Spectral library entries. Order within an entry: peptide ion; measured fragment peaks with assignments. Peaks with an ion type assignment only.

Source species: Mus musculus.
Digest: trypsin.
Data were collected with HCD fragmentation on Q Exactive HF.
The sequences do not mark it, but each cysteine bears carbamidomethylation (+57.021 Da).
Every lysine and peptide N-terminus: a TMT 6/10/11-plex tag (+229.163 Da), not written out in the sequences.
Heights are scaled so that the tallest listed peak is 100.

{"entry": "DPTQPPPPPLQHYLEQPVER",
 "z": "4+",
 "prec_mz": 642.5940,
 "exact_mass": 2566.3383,
 "m_z": [101.071, 110.072, 136.076, 167.118, 175.119, 195.113, 230.170, 339.203, 345.197, 436.256, 442.250, 500.283, 515.303, 525.287, 543.298, 628.341, 653.346, 671.356, 754.897, 757.384, 803.423, 851.949, 870.468, 1033.532, 1170.591, 1508.786, 1605.841],
 "relInt": [31, 39, 15, 14, 28, 20, 46, 10, 100, 15, 16, 24, 16, 56, 39, 21, 9, 67, 13, 20, 57, 15, 36, 36, 27, 17, 12],
 "ion": ["immonium Q", "immonium H", "immonium Y", "int. PP-CO", "y1+", "int. PP", "intact tag", "int. PLQ", "b1+", "int. PPLQ", "b2+", "y4+", "a3+", "b3-H2O+", "b3+", "y5+", "b4-H2O+", "b4+", "y12++", "y6+", "y13++", "y14++", "y7+", "y8+", "y9+", "y12+", "y13+"]}
Estimated probability: 99%